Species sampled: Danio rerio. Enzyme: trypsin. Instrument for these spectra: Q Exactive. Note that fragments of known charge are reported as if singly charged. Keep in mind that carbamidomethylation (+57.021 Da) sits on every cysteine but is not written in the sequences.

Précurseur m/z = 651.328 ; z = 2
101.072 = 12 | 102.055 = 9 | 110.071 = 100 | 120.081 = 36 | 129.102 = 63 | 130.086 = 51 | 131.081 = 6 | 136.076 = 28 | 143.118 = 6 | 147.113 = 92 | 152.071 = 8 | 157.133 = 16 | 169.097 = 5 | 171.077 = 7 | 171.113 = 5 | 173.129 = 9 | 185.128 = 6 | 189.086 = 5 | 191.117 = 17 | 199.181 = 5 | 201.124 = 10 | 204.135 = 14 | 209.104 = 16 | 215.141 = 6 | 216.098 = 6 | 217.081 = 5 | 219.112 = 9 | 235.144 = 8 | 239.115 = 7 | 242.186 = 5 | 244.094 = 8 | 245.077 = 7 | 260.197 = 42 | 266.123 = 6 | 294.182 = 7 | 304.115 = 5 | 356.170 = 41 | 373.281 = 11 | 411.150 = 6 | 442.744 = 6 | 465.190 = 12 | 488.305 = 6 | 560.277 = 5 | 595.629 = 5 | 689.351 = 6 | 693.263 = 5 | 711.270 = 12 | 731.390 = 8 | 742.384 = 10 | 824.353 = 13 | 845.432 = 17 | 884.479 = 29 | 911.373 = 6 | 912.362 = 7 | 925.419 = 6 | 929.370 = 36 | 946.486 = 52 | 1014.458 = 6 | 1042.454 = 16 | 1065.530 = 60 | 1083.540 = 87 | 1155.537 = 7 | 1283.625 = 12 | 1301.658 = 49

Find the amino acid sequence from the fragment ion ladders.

Precursor m/z 651.328, charge 2+, neutral mass 1300.641 Da.

Reading from the C-terminal end, the y series starts at water plus a proton (19.018):
y1 147.113: +128.095 = K
y2 260.197: +113.084 = L/I
y3 373.281: +113.084 = L/I
y4 488.305: +115.024 = D
y6 731.390: +243.085 = maybe D + Q, or E + N, or G + W; order not shown
y7 845.432: +114.042 = N
y8 946.486: +101.054 = T
y9 1083.540: +137.054 = H
Spacing between the final y ion and MH+: 218.11 = maybe A + F; order not shown

From a start of one proton (1.007), the b ions read from the N-terminal end:
b2 219.112: +218.105 = maybe A + F; order not shown
b3 356.170: +137.058 = H
b? 929.370: +573.200 = a gap that this step does not resolve
b? 1042.454: +113.084 = L/I
b? 1155.537: +113.083 = L/I
Delta (MH+ - H2O - last b): 128.10 = K

Result: [218.105]HTN[243.085]DLLK, incomplete where a mass is shown. I and L are not distinguished.

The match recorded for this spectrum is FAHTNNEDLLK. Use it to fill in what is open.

FA accounts for the 218.105 gap (calc. 218.106).
NE accounts for the 243.085 gap (calc. 243.086).
Whole peptide: calculated 1300.641 Da, measured 1300.641.

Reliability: secure, 99%
Peak assignments:
- immonium E, 102.06
- immonium H, 110.07
- immonium F, 120.08
- y1-H2O, 129.10
- y1-NH3, 130.09
- y1, 147.11
- a2, 191.12
- AH internal, 209.10
- TN internal, 216.10
- ED-CO internal, 217.08
- b2, 219.11
- HT internal, 239.12
- y2-H2O, 242.19
- NE internal, 244.09
- ED internal, 245.08
- y2, 260.20
- b3, 356.17
- y3, 373.28
- b8^2, 465.19
- y4, 488.31
- y6, 731.39
- y7, 845.43
- b8-H2O, 911.37
- b8, 929.37
- y8, 946.49
- a9, 1014.46
- b9, 1042.45
- y9-H2O, 1065.53
- y9, 1083.54
- b10, 1155.54